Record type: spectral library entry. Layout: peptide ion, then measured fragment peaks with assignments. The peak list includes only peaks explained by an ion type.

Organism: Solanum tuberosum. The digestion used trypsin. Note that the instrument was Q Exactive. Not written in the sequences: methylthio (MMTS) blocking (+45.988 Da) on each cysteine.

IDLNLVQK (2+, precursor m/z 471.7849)
147.112 43 y1
201.124 100 a2
211.110 12 b2-H2O
229.118 82 b2
257.161 47 y2-H2O
258.145 77 y2-NH3
275.172 68 y2
327.203 19 NLV internal
341.219 83 LNL internal
343.162 84 DLN internal
374.240 54 y3
428.251 15 a4
438.231 7 b4-H2O
456.246 63 b4
487.324 27 y4
584.340 11 y5-NH3
601.366 42 y5
697.423 5 y6-NH3
714.449 66 y6
812.452 13 y7-NH3
829.477 90 y7
Probability correct: 99%